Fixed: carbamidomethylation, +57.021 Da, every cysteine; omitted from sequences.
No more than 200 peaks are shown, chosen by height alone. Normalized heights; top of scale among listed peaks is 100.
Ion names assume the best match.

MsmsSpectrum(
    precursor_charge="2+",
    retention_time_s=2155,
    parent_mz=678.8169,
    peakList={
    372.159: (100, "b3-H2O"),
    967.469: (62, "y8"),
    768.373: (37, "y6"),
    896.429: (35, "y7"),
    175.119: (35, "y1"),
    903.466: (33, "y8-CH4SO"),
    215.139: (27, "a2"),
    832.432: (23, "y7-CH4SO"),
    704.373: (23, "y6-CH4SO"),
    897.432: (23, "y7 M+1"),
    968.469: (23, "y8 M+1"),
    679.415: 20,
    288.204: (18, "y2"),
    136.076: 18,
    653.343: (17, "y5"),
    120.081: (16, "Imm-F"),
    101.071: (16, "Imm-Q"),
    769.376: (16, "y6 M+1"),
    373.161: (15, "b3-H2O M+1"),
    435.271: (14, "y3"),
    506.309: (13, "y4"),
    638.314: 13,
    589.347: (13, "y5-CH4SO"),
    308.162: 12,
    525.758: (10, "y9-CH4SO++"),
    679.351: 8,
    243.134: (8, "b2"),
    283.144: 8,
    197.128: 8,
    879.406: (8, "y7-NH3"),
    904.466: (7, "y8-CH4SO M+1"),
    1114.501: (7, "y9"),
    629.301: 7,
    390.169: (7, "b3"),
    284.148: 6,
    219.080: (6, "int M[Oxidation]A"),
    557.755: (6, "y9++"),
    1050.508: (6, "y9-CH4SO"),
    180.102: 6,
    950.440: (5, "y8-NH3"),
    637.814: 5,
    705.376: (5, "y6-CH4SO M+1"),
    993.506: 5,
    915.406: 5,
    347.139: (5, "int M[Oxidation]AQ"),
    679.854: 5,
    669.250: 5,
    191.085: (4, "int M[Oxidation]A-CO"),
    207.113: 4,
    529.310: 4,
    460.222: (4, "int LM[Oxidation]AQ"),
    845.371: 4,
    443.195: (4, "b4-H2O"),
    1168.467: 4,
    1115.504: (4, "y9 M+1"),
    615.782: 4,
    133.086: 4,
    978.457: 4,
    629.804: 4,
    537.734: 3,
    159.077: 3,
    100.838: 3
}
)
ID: ELM[Oxidation]AQDM[Oxidation]AFIR - almost certain
Theoretical neutral mass: 1355.6214 Da
Mass error: -1.6 ppm
Matched intensity: 79%
Cleavages seen: 9 of 10
Protein: GDP-mannose 4,6-dehydratase (rfbD, P72586)

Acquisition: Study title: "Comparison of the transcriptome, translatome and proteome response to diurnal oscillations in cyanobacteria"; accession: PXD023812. The sample comes from Synechocystis sp. PCC 6803 substr. GT-I. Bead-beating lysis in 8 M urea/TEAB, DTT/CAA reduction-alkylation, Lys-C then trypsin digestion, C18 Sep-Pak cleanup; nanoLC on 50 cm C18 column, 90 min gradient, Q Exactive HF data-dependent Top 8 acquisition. Sample details: strain: PCC 6803 substrain GT-I; material: cells; medium: BG-11; setting: turbidostat photobioreactor, artificial day-night light regime, 7% CO2. Peptides were generated by digestion with trypsin. Spectra were recorded on Q Exactive HF using HCD fragmentation.